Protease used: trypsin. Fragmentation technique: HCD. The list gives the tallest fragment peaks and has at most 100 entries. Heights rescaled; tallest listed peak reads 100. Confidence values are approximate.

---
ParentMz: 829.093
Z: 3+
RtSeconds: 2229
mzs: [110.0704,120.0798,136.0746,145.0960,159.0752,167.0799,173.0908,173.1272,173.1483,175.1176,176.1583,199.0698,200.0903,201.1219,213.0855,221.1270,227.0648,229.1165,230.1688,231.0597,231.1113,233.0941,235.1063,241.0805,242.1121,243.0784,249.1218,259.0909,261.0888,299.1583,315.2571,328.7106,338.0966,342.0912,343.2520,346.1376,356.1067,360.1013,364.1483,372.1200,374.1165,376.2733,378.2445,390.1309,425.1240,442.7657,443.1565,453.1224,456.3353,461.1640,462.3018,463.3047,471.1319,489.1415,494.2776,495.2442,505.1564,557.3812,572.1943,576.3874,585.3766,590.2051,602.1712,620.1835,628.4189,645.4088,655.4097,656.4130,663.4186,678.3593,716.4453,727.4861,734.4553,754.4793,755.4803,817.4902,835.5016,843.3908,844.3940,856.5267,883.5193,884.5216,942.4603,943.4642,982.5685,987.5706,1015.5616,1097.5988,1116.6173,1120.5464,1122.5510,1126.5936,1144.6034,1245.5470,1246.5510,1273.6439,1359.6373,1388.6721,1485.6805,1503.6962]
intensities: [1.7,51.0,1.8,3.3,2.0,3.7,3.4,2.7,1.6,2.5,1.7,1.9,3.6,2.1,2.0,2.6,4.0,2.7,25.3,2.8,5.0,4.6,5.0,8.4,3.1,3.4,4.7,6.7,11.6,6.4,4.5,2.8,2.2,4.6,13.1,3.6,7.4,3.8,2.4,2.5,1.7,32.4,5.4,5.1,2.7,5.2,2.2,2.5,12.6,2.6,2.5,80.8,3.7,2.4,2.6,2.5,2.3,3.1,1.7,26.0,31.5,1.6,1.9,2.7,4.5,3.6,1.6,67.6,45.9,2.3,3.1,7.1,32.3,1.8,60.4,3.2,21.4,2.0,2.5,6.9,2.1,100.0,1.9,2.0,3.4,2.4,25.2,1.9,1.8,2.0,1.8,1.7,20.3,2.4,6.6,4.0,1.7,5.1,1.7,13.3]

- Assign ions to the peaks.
  376.2733 [y1+ +K[TMT6plex]]; 463.3047 [y2+ +S]; 576.3874 [y3+ +L]; 663.4186 [y4+ +S]; 734.4553 [y5+ +A]; 835.5016 [y6+ +T]; 982.5685 [y7+ +F]; 1097.5988 [y8+ +D]; 343.2520 [b1+ +[TMT6plex]-L]; 456.3353 [b2+ +L]; 585.3766 [b3+ +E]; 656.4130 [b4+ +A]; 755.4803 [b5+ +V]; 884.5216 [b6+ +E]; 1015.5616 [b7+ +M]; 1144.6034 [b8+ +E]; 1273.6439 [b9+ +E]; 1388.6721 [b10+ +D]; 1503.6962 [b11+ +D]; 645.4088 [y4-H2O+]; 716.4453 [y5-H2O+]; 817.4902 [y6-H2O+]; 1126.5936 [b8-H2O+]; 1485.6805 [b11-H2O+]; 315.2571 [a1+]; 557.3812 [a3+]; 628.4189 [a4+]; 727.4861 [a5+]; 856.5267 [a6+]; 987.5706 [a7+]; 145.0960 [TA-CO internal]; 159.0752 [AS internal]; 173.0908 [TA internal]; 173.1272 [SL-CO internal]; 201.1219 [SL internal]; 221.1270 [FT-CO internal]; 229.1165 [VE internal]; 231.0597 [DD internal]; 231.1113 [FT-H2O internal]; 233.0941 [EM-CO internal]; 241.0805 [EE-H2O internal]; 243.0784 [EM-H2O internal]; 249.1218 [FT internal]; 259.0909 [EE internal]; 261.0888 [EM internal]; 342.0912 [EDD-H2O internal]; 346.1376 [DFT-H2O internal]; 356.1067 [EED-H2O internal]; 360.1013 [EDD internal]; 364.1483 [DFT internal]; 372.1200 [EME-H2O internal]; 374.1165 [EED internal]; 390.1309 [EME internal]; 489.1415 [EEDD internal]; 505.1564 [MEED internal]; 120.0798 [immonium F]; 230.1688 [intact tag]

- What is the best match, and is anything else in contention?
  1. [TMT6plex]-LLEAVEMEEDDFTASLSK[TMT6plex] (confident, 99%)

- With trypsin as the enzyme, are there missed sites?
  Zero.

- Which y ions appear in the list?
  y1, y2, y3, y4, y5, y6, y7 and y8.

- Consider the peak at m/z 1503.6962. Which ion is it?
  That peak, m/z 1503.6962, is b11+: the first 11 residues (LLEAVEMEEDD), charge 1+.